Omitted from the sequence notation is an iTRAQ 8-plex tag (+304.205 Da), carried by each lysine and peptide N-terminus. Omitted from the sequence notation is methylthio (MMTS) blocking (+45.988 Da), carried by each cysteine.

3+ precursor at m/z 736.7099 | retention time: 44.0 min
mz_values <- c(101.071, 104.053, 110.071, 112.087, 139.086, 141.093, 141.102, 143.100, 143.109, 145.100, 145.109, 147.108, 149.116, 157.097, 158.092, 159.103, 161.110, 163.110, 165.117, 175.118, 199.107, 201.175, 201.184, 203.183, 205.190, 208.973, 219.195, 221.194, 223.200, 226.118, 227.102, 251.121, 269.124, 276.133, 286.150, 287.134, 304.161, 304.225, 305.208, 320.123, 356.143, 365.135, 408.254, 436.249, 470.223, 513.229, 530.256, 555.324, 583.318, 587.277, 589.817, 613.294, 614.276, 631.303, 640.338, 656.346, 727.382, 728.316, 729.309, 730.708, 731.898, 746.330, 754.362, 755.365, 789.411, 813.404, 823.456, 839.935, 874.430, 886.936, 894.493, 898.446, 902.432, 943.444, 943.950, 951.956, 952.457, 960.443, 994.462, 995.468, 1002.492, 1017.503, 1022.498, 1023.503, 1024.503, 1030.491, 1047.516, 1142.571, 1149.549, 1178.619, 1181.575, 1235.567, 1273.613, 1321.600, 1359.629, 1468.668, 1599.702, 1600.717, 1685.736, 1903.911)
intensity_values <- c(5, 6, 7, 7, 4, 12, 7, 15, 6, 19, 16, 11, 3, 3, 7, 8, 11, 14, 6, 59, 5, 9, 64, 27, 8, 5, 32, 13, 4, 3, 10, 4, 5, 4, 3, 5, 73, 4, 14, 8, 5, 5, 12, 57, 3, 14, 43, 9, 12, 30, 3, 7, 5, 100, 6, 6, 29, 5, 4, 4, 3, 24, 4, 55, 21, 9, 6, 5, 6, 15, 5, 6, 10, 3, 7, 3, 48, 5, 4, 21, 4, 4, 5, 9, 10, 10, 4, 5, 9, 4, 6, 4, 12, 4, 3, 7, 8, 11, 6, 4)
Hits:
* MFGDFQKDTPEER: very high
Modified residues: only the fixed ones | Precursor error: -2.9 ppm | Intensity explained: 54% | Backbone bonds with an ion: 11 of 12 | Precursor neutral mass: 2207.108 Da
Assigned peaks: 631.30: y5; 304.16: y2; 175.12: y1; 436.25: b1; 755.37: b4; 530.26: y4; 727.38: y9^2; 746.33: y6; 789.41: b8^2; 886.94: y12^2; 513.23: y4-17; 305.21: cleaved tag; 408.25: a1; 583.32: b2; 227.10: int PE; 1030.49: b6; 902.43: b5; 555.32: a2; 813.40: y11^2; 320.12: int FGD; 613.29: y5-18; 112.09: imm. R-17; 158.09: y1-17; 104.05: imm. M; 640.34: b3; 823.46: int DFQK; 728.32: y6-18; 101.07: imm. Q; 199.11: int TP; 356.14: int PEE; 614.28: y5-17; 287.13: y2-17; 839.94: b9^2; 730.71: parent-18^3; 276.13: int FQ; 1002.49: a6; 1178.62: y7; 1017.50: b12^2; 286.15: y2-18; 589.82: y7^2; 731.90: b7^2

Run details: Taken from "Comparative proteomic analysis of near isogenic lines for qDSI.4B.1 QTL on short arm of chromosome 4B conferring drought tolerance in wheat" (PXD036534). The biological material was derived from Triticum aestivum. Sample conditions: strain: near-isogenic line pair qDSI.4B.1-8; material: flag leaf; time: 7 days after anthesis; fraction: 8. Digest: trypsin. MS used: Q Exactive HF.